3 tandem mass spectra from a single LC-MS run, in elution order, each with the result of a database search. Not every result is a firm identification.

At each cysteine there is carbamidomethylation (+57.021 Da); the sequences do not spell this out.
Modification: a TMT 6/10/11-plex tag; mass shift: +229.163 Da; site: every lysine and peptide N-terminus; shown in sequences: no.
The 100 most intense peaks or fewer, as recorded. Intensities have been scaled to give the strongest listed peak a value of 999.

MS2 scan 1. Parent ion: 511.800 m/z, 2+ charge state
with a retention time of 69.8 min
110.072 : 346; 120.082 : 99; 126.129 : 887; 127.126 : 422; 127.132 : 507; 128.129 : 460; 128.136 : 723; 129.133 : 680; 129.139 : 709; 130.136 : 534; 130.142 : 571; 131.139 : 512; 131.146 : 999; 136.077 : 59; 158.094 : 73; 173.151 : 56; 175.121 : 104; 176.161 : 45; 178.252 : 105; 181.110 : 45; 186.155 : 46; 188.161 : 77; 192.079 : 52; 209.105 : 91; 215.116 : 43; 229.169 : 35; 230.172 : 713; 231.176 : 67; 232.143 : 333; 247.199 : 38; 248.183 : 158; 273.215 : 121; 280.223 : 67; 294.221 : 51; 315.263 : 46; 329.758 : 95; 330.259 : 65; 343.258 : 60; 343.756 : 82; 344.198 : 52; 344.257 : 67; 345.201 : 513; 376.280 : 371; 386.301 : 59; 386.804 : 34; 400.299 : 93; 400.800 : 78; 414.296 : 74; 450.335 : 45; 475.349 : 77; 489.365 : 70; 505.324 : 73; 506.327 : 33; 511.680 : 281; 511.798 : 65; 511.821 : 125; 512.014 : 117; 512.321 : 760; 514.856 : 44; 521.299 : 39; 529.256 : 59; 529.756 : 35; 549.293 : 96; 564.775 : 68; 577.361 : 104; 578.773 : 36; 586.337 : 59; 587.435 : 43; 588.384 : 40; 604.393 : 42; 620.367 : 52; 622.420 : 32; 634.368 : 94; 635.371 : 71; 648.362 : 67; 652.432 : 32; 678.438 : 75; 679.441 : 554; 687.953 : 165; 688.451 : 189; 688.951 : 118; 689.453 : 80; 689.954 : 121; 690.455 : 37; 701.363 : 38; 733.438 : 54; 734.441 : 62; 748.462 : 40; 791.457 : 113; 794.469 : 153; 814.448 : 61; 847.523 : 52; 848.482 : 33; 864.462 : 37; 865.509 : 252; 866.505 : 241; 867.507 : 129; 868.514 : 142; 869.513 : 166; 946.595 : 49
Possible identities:
1) LAYVDGR: 0.80
Explained peaks:
175.121: y1
232.143: y2
343.258: b1
414.296: b2
577.361: b3
791.457: b5
848.482: b6
158.094: y1-NH3
215.116: y2-NH3
315.263: a1
386.301: a2
511.798: precursor++
136.077: Imm-Y
230.172: tag ion
126.129: tag reporter
127.126: tag reporter
127.132: tag reporter
128.129: tag reporter
128.136: tag reporter
129.133: tag reporter
129.139: tag reporter
130.136: tag reporter
130.142: tag reporter
131.139: tag reporter
131.146: tag reporter
231.176: tag ion iso1

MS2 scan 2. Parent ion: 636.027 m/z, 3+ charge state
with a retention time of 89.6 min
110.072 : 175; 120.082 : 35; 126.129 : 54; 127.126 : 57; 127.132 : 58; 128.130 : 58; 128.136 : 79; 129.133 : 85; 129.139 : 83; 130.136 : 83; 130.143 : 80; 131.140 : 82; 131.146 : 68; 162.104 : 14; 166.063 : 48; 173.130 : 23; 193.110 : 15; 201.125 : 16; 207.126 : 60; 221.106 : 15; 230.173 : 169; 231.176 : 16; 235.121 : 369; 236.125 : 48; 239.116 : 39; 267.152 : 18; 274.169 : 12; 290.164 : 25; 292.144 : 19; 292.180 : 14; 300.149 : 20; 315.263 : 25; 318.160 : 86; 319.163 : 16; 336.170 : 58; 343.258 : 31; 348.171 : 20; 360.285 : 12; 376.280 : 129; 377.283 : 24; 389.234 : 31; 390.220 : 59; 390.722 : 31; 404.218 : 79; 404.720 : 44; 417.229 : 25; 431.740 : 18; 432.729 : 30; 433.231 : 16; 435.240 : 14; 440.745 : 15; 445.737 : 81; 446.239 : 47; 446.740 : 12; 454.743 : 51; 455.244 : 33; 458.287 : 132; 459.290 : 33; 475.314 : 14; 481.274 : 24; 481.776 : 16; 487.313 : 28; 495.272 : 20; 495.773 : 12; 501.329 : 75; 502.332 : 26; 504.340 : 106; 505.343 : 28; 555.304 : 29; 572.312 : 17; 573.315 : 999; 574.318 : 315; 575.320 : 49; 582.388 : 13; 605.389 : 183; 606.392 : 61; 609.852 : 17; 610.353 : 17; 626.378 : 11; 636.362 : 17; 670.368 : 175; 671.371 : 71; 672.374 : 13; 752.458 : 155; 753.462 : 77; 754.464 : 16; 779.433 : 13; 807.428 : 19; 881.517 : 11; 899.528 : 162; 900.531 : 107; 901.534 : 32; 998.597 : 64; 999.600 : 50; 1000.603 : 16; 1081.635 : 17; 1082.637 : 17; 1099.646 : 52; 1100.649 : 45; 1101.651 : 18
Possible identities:
1) LDDPHTVFFTQK: 0.99
PTMs: only the fixed ones
Backbone bonds with an ion: 11 of 11
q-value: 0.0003
Protein: Carboxyl-terminal protease (Dhaf_4427, B8FVN0)
Explained peaks:
376.280: y1
504.340: y2
605.389: y3
752.458: y4
899.528: y5
998.597: y6
1099.646: y7
343.258: b1
458.287: b2
573.315: b3
670.368: b4
807.428: b5
404.218: b5++
454.743: b6++
487.313: y2-NH3
881.517: y5-H2O
1081.635: y7-H2O
609.852: y8-H2O++
555.304: b3-H2O
445.737: b6-H2O++
495.272: b7-H2O++
315.263: a1
779.433: a5
173.130: int. TV-CO
201.125: int. TV
207.126: int. PH-CO
221.106: int. HT-H2O
235.121: int. PH
239.116: int. HT
318.160: int. PHT-H2O
336.170: int. PHT
435.240: int. PHTV
110.072: Imm-H
120.082: Imm-F
230.173: tag ion
126.129: tag reporter
127.126: tag reporter
127.132: tag reporter
128.130: tag reporter
128.136: tag reporter
129.133: tag reporter
129.139: tag reporter
130.136: tag reporter
130.143: tag reporter
131.140: tag reporter
131.146: tag reporter
231.176: tag ion iso1
236.125: int. PH iso1
319.163: int. PHT-H2O iso1
377.283: y1 iso1
404.720: b5++ iso1
446.239: b6-H2O++ iso1
446.740: b6-H2O++ iso2
455.244: b6++ iso1
459.290: b2 iso1
495.773: b7-H2O++ iso1
505.343: y2 iso1
574.318: b3 iso1
575.320: b3 iso2
606.392: y3 iso1
610.353: y8-H2O++ iso1
671.371: b4 iso1
672.374: b4 iso2
753.462: y4 iso1
754.464: y4 iso2
900.531: y5 iso1
901.534: y5 iso2
999.600: y6 iso1
1000.603: y6 iso2
1082.637: y7-H2O iso1
1100.649: y7 iso1
1101.651: y7 iso2

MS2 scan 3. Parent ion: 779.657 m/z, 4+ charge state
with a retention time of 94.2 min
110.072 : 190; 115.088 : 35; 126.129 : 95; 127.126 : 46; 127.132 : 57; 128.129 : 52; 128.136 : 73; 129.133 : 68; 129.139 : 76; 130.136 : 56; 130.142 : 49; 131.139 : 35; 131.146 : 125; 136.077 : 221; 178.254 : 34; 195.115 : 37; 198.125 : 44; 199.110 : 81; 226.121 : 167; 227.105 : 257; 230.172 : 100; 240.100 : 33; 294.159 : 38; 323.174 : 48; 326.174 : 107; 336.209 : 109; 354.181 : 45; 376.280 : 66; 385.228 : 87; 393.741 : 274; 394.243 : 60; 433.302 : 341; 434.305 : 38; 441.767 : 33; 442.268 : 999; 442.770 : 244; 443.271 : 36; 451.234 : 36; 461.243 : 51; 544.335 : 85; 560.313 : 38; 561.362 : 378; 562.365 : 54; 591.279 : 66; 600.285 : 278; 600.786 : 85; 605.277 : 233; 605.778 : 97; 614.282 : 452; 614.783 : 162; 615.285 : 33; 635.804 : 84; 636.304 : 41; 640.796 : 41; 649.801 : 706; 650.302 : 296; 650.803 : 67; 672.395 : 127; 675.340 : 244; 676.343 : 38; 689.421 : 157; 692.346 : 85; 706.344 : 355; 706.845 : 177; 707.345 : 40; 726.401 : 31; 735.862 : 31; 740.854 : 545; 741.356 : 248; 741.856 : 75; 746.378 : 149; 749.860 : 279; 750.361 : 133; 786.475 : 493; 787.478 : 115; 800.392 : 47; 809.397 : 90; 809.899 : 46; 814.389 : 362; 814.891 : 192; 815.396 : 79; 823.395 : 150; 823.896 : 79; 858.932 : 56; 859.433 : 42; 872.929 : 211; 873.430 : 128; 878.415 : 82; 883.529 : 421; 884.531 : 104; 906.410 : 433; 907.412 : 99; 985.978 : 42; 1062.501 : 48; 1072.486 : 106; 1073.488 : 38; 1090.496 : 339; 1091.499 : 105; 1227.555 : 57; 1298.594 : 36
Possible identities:
1) ACVDACPSHAISFVPEVYPPQQGK: 0.99
PTMs: only the fixed ones
Backbone bonds with an ion: 19 of 23
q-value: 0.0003
Protein: Rubrerythrin (Dhaf_2235, B8FSQ7)
Explained peaks:
376.280: y1
433.302: y2
561.362: y3
689.421: y4
786.475: y5
393.741: y5++
883.529: y6
442.268: y6++
461.243: b2
560.313: b3
675.340: b4
746.378: b5
906.410: b6
1090.496: b8
1227.555: b9
614.282: b9++
1298.594: b10
649.801: b10++
706.344: b11++
749.860: b12++
823.395: b13++
872.929: b14++
985.978: b16++
544.335: y3-NH3
672.395: y4-NH3
385.228: y5-NH3++
1072.486: b8-H2O
605.277: b9-H2O++
640.796: b10-H2O++
740.854: b12-H2O++
814.389: b13-H2O++
878.415: a6
1062.501: a8
195.115: int. PP
198.125: int. PQ-CO
199.110: int. PE-CO
226.121: int. PQ
227.105: int. PE
323.174: int. PPQ
326.174: int. VPE
354.181: int. PQQ
451.234: int. PPQQ
110.072: Imm-H
136.077: Imm-Y
230.172: tag ion
126.129: tag reporter
127.126: tag reporter
127.132: tag reporter
128.129: tag reporter
128.136: tag reporter
129.133: tag reporter
129.139: tag reporter
130.136: tag reporter
130.142: tag reporter
131.139: tag reporter
131.146: tag reporter
394.243: y5++ iso1
434.305: y2 iso1
442.770: y6++ iso1
443.271: y6++ iso2
562.365: y3 iso1
605.778: b9-H2O++ iso1
614.783: b9++ iso1
615.285: b9++ iso2
650.302: b10++ iso1
650.803: b10++ iso2
676.343: b4 iso1
706.845: b11++ iso1
707.345: b11++ iso2
741.356: b12-H2O++ iso1
741.856: b12-H2O++ iso2
750.361: b12++ iso1
787.478: y5 iso1
814.891: b13-H2O++ iso1
815.396: b13-H2O++ iso2
823.896: b13++ iso1
873.430: b14++ iso1
884.531: y6 iso1
907.412: b6 iso1
1073.488: b8-H2O iso1
1091.499: b8 iso1

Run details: The sample is from Desulfitobacterium hafniense DCB-2. Conditions of this sample: strain: DCB-2; material: cells; extract: OFF-Gel peptide fraction; fraction: 05. Protease used: trypsin. MS/MS on Orbitrap Fusion Lumos, fragmentation by HCD.